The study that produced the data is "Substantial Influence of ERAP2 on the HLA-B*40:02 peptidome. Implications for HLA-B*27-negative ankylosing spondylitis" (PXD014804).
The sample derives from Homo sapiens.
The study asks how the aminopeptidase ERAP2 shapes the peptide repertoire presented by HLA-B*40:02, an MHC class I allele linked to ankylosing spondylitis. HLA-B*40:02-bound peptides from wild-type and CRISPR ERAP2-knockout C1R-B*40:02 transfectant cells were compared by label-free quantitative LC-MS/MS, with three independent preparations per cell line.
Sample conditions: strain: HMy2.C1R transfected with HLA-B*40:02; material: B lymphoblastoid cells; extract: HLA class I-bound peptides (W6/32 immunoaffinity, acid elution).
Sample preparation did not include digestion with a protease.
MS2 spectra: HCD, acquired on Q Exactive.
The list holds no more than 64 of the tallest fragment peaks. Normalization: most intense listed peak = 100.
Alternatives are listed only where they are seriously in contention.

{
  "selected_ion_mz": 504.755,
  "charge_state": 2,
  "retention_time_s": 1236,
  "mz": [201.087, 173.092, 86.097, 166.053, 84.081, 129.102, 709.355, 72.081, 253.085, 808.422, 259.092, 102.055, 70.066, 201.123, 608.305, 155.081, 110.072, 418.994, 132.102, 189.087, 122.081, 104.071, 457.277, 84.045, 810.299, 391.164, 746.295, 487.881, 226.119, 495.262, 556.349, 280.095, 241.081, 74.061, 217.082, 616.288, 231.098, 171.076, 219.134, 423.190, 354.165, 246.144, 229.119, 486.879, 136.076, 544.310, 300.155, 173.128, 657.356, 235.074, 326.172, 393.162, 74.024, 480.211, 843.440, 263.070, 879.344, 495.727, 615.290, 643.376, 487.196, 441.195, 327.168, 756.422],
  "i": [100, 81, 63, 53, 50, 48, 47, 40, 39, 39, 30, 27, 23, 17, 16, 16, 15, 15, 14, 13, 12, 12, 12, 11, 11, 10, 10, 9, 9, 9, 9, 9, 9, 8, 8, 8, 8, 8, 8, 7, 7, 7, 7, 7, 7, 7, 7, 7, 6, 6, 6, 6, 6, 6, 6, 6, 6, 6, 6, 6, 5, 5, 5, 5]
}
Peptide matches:
1. AEVTKQVSM(ox) (prob. 99%)
Mods: oxidation on M9
Molecular formula: C41H73N11O16S
Explained intensity: 56%
Bonds covered: 7 of 8
Protein: Huntingtin-interacting protein 1 (HIP1, O00291)
Residues: 490-498
Stretches of unproven order: A1-E2
Annotation:
72.081: immonium V
74.061: immonium T
84.045: immonium E-H2O
84.081: immonium K-NH3
102.055: immonium E
166.053: y1
173.092: a2
173.128: VT-CO internal
189.087: y2-CH4SO
201.087: b2
201.123: VT internal
229.119: EV internal
235.074: y2-H2O
253.085: y2
300.155: b3
457.277: VTKQ internal
480.211: y4
544.310: y5-CH4SO
608.305: y5
657.356: b6
709.355: y6
756.422: b7
808.422: y7